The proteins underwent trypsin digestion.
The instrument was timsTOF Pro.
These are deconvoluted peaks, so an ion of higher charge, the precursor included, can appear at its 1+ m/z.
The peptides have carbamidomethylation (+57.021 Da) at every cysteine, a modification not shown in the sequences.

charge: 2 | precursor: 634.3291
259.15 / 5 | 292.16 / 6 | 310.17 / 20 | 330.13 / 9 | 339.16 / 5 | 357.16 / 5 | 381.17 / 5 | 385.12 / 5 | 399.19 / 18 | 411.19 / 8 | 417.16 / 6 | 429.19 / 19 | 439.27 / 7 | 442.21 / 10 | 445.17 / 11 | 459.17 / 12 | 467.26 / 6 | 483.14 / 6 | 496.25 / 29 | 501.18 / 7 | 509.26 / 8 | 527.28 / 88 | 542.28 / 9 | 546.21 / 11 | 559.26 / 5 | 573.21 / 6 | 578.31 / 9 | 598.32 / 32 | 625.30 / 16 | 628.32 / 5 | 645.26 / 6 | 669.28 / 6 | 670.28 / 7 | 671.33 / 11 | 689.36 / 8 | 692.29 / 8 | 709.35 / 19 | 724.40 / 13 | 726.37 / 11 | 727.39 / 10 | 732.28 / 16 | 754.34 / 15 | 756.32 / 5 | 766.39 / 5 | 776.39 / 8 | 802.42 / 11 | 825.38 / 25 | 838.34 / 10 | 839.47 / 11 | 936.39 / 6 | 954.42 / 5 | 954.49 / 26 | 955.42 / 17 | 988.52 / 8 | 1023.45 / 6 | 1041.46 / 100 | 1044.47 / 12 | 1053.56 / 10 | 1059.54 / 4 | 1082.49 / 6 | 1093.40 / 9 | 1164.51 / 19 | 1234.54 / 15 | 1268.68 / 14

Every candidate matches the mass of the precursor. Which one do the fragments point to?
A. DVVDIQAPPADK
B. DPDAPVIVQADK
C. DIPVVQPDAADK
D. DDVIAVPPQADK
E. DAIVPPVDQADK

The peptide is DVVDIQAPPADK (A). Per candidate, the matched b and y ions number 8 for A, 0 for B, 0 for C, 1 for D and 0 for E.

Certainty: high
What each peak is: 527.28 = y5+ | 598.32 = y6+ | 954.49 = y9+ | 709.35 = y7-NH3+ | 429.19 = b4+ | 726.37 = y7+ | 839.47 = y8+ | 1053.56 = y10+ | 542.28 = b5+ | 411.19 = b4-H2O+ | 509.26 = y5-H2O+ | 988.52 = b10-H2O+